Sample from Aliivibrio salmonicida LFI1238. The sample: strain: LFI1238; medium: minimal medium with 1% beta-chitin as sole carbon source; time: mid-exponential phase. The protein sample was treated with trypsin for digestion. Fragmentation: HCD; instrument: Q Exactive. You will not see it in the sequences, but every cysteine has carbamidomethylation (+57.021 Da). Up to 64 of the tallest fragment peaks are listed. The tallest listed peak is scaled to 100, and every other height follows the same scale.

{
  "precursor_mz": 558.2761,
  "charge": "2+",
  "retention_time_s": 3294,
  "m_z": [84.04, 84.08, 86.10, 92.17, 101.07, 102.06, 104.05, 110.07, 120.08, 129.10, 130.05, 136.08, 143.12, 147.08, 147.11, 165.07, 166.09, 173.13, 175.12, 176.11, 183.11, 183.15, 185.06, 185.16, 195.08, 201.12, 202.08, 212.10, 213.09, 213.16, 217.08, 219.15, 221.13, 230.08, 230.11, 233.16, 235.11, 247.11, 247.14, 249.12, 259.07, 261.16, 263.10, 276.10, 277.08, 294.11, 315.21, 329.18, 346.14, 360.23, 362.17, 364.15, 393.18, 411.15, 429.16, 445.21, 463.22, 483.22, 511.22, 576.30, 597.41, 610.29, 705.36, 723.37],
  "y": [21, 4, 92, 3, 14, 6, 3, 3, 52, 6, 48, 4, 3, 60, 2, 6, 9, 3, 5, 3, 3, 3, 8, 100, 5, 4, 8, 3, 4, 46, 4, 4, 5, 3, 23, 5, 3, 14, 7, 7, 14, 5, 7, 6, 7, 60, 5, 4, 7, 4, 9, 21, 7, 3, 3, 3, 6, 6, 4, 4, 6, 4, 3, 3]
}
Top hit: VLFTDFVM[+15.9949]Q
Estimated confidence: 99%
Other contenders: none
Modified residues: oxidation on M8
Monoisotopic mass: 1114.5369 Da
Precursor mass error: +0.7 ppm
Matched intensity: 82%
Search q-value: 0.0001
Protein's organism: Aliivibrio salmonicida
Neutral mass: 1114.538 Da
Order not fixed by the main ion series: V1-L2, T4-D5
Explained peaks:
ion	m/z
immonium Q-NH3	84.04
immonium L/I	86.10
immonium Q	101.07
immonium M	104.05
immonium F	120.08
y1-NH3	130.05
y1	147.08
a2	185.16
b2	213.16
int. TD	217.08
int. FV-CO	219.15
int. FT-CO	221.13
y2-CH4SO	230.11
int. LF-CO	233.16
int. DF-CO	235.11
int. VM[+15.9949]	247.11
int. FV	247.14
int. FT	249.12
int. LF	261.16
int. DF	263.10
y2-H2O	276.10
y2-NH3	277.08
y2	294.11
y3-CH4SO	329.18
int. FTD-H2O	346.14
b3	360.23
int. DFV	362.17
int. FTD	364.15
y3	393.18
int. TDFV	463.22
int. FTDF	511.22
b5	576.30
b6-H2O	705.36
b6	723.37